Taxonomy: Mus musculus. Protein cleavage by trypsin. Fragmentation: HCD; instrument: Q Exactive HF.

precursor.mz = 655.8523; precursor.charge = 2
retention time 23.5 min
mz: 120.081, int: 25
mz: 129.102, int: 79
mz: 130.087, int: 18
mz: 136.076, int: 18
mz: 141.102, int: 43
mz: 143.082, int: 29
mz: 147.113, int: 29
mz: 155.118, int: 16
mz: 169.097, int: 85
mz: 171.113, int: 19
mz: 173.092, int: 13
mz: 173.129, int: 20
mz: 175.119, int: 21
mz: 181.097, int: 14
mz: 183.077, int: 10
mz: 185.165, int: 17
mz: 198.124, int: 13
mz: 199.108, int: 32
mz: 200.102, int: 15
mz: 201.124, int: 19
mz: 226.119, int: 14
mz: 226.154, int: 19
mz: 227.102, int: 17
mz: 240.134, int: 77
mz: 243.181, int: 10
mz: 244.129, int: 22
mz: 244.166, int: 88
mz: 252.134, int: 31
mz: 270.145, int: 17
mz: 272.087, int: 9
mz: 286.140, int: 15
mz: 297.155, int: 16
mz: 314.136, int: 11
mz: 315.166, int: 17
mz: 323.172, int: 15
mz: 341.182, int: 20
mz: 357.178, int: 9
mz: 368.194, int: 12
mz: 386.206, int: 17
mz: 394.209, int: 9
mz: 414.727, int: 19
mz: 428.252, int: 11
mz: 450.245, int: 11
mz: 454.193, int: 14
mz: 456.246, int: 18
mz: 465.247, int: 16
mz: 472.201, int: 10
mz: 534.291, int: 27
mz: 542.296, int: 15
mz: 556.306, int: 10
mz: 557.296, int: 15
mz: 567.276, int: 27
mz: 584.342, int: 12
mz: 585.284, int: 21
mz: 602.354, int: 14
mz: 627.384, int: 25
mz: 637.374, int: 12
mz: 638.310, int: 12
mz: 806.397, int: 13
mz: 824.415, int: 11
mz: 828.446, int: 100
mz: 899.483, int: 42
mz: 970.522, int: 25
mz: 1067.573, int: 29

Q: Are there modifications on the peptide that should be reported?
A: Negative.

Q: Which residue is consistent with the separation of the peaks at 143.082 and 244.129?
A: The spacing comes out at 101.047. That corresponds to threonine (T), residue mass 101.048.

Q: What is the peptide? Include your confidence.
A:
* AATPAAPESGTIPK (99%)

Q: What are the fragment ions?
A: 129.102: y1-H2O+, 130.087: y1-NH3+, 143.082: b2+, 147.113: y1+, 226.119: b3-H2O+, 226.154: y2-H2O+, 240.134: int PAA, 244.129: b3+, 244.166: y2+, 252.134: int ATP-H2O, 270.145: int ATP, 314.136: int PES, 323.172: b4-H2O+, 341.182: b4+, 394.209: b5-H2O+, 414.727: y8++, 450.245: y9++, 465.247: b6-H2O+, 472.201: int PESGT, 534.291: y11++, 584.342: y6-H2O+, 585.284: int PESGTI, 602.354: y6+, 828.446: y8+, 899.483: y9+, 970.522: y10+, 1067.573: y11+

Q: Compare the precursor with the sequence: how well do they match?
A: The theoretical value, m/z 655.8512, yields a relative error of +1.7 ppm.

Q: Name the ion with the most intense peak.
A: The m/z 828.446 peak is y8+, meaning the last 8 residues (PESGTIPK), charge 1+.

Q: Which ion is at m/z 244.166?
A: m/z 244.166 is labelled y2+, which refers to the last 2 residues (PK), charge 1+.